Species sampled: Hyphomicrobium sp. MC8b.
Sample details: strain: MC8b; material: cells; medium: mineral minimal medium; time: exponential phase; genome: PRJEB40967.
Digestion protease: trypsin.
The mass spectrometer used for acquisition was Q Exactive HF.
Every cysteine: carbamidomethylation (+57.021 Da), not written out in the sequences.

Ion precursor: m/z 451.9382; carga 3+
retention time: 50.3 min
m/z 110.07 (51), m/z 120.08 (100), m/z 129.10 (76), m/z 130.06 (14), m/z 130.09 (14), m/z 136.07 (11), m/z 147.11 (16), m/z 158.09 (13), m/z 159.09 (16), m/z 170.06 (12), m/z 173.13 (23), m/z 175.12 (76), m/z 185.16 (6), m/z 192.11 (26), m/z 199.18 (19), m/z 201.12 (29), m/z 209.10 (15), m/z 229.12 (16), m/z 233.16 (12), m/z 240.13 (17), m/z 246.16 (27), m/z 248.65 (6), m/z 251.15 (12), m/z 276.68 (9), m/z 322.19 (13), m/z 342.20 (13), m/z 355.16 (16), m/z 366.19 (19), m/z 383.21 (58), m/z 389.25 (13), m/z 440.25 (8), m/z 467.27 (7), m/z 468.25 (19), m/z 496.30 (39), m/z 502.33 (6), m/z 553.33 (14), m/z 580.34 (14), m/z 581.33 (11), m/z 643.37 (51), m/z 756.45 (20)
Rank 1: QKDLLLFIHAR, probability 99%
Elemental formula: C63H104N18O15
Theoretical neutral mass: 1352.7929 Da
Precursor mass error: -0.1 ppm
Explained intensity: 71%
Backbone bonds with an ion: 6 of 10
Precursor neutral mass: 1352.793 Da
Order taken from the database: Q1-L5
Explained peaks:
imm H: 110.07
b2-H2O 2+: 120.08
y1-NH3: 158.09
y1: 175.12
y3 2+: 192.11
int DL-CO: 201.12
int HA: 209.10
int DL: 229.12
b2-NH3: 240.13
y2: 246.16
y4 2+: 248.65
int IH: 251.15
y5 2+: 322.19
int DLL: 342.20
b3-NH3: 355.16
y3-NH3: 366.19
y3: 383.21
b4-NH3: 468.25
y4: 496.30
b5-H2O: 580.34
b5-NH3: 581.33
y5: 643.37
y6: 756.45